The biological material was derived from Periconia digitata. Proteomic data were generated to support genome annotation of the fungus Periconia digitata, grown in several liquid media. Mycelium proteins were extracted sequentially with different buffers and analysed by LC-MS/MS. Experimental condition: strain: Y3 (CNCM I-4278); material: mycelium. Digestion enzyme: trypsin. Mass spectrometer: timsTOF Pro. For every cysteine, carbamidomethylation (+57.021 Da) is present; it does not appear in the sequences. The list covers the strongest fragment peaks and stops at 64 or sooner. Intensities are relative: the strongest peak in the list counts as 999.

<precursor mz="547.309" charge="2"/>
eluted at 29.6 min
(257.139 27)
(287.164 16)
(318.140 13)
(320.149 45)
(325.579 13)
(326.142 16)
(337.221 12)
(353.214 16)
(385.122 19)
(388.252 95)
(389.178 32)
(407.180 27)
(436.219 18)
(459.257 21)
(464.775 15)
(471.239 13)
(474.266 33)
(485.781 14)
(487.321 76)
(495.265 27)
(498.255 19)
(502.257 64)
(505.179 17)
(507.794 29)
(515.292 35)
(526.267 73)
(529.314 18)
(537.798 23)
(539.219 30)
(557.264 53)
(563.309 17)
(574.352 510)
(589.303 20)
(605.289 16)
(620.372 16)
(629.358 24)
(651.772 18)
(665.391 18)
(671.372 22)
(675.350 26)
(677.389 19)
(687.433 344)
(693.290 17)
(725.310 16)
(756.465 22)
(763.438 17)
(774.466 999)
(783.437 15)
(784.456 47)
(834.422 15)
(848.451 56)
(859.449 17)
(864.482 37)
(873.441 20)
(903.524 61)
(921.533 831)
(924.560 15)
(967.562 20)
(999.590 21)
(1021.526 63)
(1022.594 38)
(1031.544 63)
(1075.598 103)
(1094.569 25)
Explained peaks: y3 = 388.252; y4 = 487.321; y5 = 574.352; y6 = 687.433; y7 = 774.466; y8 = 921.533; y8-H2O = 903.524; b4-H2O = 389.178; b5-H2O = 502.257
Candidate: ATFSISVLQK (very strong, 99%)
PTMs: none | Calculated monoisotopic mass: 1092.6179 Da | Cleavages seen: 6 of 9 | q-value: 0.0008 | Protein: ATP-dependent RNA helicase eIF4A (PDIGIT_LOCUS2227, A0A9W4XL88) | Protein positions: 75-84 | Protein's organism: Periconia digitata